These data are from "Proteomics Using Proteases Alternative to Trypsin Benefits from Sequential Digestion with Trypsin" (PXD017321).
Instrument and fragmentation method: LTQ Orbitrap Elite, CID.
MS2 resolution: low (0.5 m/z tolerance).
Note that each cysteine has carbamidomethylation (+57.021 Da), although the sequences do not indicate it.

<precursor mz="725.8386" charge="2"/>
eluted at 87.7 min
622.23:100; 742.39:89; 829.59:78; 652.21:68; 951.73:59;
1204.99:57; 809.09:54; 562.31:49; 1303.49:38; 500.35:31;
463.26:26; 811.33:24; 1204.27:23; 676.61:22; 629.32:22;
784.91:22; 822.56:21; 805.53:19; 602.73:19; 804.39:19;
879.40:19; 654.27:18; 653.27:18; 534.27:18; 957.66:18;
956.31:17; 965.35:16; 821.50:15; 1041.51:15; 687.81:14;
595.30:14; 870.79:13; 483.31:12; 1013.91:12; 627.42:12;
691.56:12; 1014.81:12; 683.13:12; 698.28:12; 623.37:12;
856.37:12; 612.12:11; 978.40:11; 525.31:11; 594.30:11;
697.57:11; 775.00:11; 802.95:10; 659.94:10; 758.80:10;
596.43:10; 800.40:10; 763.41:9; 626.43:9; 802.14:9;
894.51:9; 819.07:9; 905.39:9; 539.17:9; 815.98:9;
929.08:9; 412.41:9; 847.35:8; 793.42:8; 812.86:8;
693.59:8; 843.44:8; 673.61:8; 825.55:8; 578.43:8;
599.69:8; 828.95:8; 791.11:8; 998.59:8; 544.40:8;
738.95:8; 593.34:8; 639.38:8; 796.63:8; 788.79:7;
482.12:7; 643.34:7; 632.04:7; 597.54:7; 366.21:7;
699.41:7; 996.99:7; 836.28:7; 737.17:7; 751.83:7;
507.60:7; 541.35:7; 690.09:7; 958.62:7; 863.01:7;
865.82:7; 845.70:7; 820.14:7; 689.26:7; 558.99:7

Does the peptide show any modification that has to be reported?
None to report.

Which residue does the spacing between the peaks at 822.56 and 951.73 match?
With a residue mass of 129.04, glutamate (E) matches the gap of 129.17.

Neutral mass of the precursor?
The neutral mass is 1449.663 Da, from (m/z − 1.00728) × 2.

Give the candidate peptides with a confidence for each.
AQGSGVELSPDYVE
Confidence: firm
Also possible: none found

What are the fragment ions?
622.23 = y5 | 742.39 = b8 | 829.59 = b9 | 951.73 = y8 | 1303.49 = b13 | 500.35 = b6 | 629.32 = b7 | 822.56 = y7 | 804.39 = y7-18 | 1041.51 = b11 | 483.31 = b6-17 | 623.37 = y5+i | 525.31 = y4